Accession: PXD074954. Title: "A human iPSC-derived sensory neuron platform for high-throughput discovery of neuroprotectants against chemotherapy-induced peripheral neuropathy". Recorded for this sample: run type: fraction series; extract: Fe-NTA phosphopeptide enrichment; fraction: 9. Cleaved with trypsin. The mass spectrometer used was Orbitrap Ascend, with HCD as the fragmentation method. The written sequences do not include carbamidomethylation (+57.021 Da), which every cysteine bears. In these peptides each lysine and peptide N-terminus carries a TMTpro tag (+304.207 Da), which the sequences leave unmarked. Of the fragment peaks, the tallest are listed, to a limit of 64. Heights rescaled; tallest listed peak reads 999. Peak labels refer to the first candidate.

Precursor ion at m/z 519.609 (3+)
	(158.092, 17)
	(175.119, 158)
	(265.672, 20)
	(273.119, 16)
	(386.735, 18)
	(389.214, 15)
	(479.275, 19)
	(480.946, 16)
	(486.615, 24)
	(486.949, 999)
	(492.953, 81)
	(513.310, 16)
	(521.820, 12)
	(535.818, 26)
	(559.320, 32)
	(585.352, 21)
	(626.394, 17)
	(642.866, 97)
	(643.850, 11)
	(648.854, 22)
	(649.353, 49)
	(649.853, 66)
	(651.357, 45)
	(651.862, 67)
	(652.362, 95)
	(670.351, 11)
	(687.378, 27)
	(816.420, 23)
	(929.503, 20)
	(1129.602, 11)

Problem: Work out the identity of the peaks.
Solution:
158.092: y1-NH3
175.119: y1
265.672: b2-H3PO4^2
273.119: y2-NH3
386.735: b4-H3PO4^2
389.214: y3
479.275: b6-H3PO4^2
486.949: precursor-H3PO4^3
535.818: b7-H3PO4^2
559.320: y5
585.352: b8-H3PO4^2
642.866: b9-H3PO4^2
670.351: y6-NH3
687.378: y6
816.420: y7
929.503: y8

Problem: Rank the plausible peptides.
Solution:
1) S(+79.97)RIEQGIVDR, probability 99%

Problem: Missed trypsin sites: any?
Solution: The sequence shows 1: after R2.

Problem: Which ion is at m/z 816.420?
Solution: Identity of m/z 816.420: y7 - the last 7 residues (EQGIVDR), charge 1+.

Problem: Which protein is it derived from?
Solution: Volume-regulated anion channel subunit LRRC8A (LRRC8A, Q8IWT6), residues 217 to 226.

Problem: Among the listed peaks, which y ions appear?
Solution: y1, y3, y5, y6, y7 and y8.